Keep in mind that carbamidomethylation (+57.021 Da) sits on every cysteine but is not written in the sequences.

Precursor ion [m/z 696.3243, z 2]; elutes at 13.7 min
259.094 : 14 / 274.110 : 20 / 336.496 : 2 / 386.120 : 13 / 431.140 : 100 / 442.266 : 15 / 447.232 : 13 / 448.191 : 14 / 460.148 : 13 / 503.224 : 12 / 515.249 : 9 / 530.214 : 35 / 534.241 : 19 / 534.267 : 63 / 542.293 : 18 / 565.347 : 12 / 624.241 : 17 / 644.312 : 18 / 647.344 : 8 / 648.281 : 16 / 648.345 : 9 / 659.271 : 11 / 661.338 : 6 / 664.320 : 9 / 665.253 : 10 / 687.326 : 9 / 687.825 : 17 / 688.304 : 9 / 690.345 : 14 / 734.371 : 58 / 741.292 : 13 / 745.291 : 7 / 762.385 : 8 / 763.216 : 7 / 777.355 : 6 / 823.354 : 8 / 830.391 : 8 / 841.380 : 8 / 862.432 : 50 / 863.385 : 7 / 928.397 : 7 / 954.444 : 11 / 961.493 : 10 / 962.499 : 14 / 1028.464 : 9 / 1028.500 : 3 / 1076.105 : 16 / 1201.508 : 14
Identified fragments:
447.232  y4
534.267  y5
647.344  y6
734.371  y7
862.432  y8
961.493  y9
431.140  b4
530.214  b5
745.291  b7
928.397  b9-NH3
1028.464  b10-H2O
687.326  prec-H2O²⁺
Candidate sequences:
1. DGEEVQSISTGNR | almost certain, 99%
Modified residues: none
Chemical formula: C54H90N18O25
Intensity explained: 47%
Cleavages seen: 6 of 12
Species: Chlamydomonas reinhardtii
Observed mass: 1390.634 Da
Residues whose order the peaks leave open: D1-E4, T10-R13

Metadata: In terms of species, the sample is from Chlamydomonas reinhardtii. Sample conditions: material: purified mitochondria; extract: immunoprecipitation eluate. The enzyme used for digestion was trypsin. Acquired on Q Exactive.